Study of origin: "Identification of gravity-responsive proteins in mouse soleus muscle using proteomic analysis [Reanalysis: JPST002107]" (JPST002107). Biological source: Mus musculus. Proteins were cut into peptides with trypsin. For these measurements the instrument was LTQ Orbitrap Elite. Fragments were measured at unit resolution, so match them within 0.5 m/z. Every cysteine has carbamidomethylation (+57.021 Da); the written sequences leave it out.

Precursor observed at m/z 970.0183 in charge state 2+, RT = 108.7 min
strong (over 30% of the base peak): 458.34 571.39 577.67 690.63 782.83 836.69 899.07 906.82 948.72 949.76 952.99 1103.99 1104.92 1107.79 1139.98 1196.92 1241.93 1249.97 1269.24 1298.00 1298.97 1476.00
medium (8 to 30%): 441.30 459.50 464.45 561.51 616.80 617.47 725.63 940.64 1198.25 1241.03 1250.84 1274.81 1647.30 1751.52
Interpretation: (carb)-VEADLAGHGQEVLIGLFK
Confidence: high
Precursor error: +0.5 ppm; Bonds covered: 9 of 17; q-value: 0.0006
Peak annotations: 458.34 b(4)+; 464.45 y(4)+; 571.39 b(5)+; 577.67 y(5)+; 690.63 y(6)+; 836.69 b(8)+; 899.07 y(17)++; 1103.99 y(10)+; 1241.03 y(11)+; 1249.97 b(12)+; 1250.84 b(12)+ M+1; 1298.00 y(12)+; 1476.00 b(14)+